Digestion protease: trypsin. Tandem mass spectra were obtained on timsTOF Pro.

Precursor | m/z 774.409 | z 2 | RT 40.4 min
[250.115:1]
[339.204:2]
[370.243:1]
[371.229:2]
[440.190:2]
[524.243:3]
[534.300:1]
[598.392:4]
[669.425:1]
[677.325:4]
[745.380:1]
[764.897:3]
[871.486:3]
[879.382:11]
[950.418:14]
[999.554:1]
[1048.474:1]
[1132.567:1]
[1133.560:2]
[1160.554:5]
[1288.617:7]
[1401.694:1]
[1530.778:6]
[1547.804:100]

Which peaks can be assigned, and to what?
598.392: y5+
669.425: y6+ +A
871.486: y8+ +SD
677.325: b5+
879.382: b7+ +SD
440.190: b7++
950.418: b8+ +A
524.243: b9++ +P
1160.554: b10+ +L
1288.617: b11+ +Q
1401.694: b12+ +L
370.243: y3-H2O+
371.229: y3-NH3+
1132.567: a10+
1547.804: precursor+
339.204: internal-PLQ

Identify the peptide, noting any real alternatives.
RIYEDSDAPLQLK [very strong]

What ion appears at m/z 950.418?
Assignment for m/z 950.418: b8+, i.e. the first 8 residues (RIYEDSDA), charge 1+.

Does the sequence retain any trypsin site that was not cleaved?
The peptide has 1, after R1.

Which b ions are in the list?
b5, b7, b8, b9, b10, b11 and b12.

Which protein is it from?
Inter-alpha-trypsin inhibitor heavy chain H3 (LOC113055109, A0A6P6KX48, Carassius auratus), residues 458 to 470 (not unique: other genes encoding it, 4).